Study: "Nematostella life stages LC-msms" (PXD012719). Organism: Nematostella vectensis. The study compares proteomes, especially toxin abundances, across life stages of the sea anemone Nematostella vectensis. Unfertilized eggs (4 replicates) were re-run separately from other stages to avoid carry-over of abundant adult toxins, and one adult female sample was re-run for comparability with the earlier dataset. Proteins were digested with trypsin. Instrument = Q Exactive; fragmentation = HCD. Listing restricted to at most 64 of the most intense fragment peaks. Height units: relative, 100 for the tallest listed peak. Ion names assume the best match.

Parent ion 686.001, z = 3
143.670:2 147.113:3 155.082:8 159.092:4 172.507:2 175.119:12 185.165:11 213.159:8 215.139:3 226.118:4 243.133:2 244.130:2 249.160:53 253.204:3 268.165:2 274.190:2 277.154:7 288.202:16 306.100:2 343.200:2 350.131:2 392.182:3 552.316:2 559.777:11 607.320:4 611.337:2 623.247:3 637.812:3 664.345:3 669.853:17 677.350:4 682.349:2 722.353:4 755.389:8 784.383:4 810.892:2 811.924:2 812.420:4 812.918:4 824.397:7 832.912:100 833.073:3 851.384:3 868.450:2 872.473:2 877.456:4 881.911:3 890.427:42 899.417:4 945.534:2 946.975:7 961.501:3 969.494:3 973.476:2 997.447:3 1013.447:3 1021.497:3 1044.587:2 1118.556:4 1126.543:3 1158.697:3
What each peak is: 159.092 is immonium W; 175.119 is y1; 249.160 is a2; 274.190 is y2; 277.154 is b2; 392.182 is b3; 669.853 is y10^2; 784.383 is y12^2; 824.397 is y13-NH3^2; 832.912 is y13^2; 881.911 is y14-NH3^2; 890.427 is y14^2; 946.975 is y15^2
Putative peptide: YIDPNDWERPFTFTVR (0.90)
PTMs: none; Molecular formula: C96H134N24O27; Theoretical neutral mass: 2054.9850 Da; Share of listed intensity explained: 60%; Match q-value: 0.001; Neutral mass: 2054.981 Da